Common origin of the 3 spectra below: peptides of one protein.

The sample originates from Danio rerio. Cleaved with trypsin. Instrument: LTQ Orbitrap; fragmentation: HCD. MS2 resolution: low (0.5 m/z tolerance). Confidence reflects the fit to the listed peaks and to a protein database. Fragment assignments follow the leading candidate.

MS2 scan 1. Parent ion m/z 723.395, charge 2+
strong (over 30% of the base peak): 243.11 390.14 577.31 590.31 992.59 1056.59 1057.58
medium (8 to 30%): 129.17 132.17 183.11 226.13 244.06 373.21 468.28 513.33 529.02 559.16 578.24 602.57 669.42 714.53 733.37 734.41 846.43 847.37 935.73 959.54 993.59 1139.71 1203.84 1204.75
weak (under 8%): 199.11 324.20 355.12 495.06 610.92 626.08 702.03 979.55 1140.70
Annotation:
b2	243.11
y10	1056.59
b3	390.14
y5	577.31
y10 M+1	1057.58
y7	733.37
b2-NH3	226.13
y8	846.43
y11	1203.84
y5 M+1	578.24
y10^2	529.02
y7 M+1	734.41
y9	959.54
y11 M+1	1204.75
y8 M+1	847.37
precursor-H2O^2	714.53
y11^2	602.57
b3-NH3	373.21
y1-H2O	129.17
Top hit: NQFPLLGVPM(+15.99)SVK
Assignment confidence: 99%

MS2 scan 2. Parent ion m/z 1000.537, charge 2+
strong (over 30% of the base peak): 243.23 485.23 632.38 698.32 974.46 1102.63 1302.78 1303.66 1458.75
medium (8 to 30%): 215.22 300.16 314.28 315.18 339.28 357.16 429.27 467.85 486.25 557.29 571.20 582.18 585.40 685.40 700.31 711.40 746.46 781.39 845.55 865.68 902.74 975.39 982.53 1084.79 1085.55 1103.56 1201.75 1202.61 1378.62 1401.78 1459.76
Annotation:
y11	1302.78
y4	485.23
y11 M+1	1303.66
y9	1102.63
y5	632.38
b2	243.23
y8	974.46
y13	1458.75
b7	698.32
b4	429.27
y6	746.46
y9 M+1	1103.56
y13 M+1	1459.76
y12	1401.78
y9-NH3	1085.55
a2	215.22
y10	1201.75
b3	314.28
a6	571.20
b8-H2O	781.39
y7	845.55
y8 M+1	975.39
Top hit: LEADLGVTVQEVNFPQLK
Assignment confidence: 99%

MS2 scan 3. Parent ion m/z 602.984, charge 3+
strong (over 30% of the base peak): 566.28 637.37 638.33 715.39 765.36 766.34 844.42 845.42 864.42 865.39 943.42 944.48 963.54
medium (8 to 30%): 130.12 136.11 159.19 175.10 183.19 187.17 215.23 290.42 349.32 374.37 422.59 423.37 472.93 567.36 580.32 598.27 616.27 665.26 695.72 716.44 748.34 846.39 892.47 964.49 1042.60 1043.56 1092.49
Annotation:
b8	844.42
y6	765.36
y5	637.37
b9	943.42
y6 M+1	766.34
y4	566.28
y7	864.42
b7	715.39
y8	963.54
y5 M+1	638.33
Y immonium	136.11
y8 M+1	964.49
y6-NH3	748.34
y4 M+1	567.36
b7 M+1	716.44
y1	175.10
b6	616.27
b6-H2O	598.27
b8^2	422.59
b10	1042.60
y9	1092.49
Top hit: RGEVSSVEVVQAYIDR
Assignment confidence: 99%

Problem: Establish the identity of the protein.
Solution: Fatty-acid amide hydrolase 2-B (faah2b, Q05AM4).

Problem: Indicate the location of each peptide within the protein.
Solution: RGEVSSVEVVQAYIDR (59-74), NQFPLLGVPMSVK (116-128), LEADLGVTVQEVNFPQLK (334-351).

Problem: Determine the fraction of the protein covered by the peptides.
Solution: covered=47; length=526 residues; coverage=9%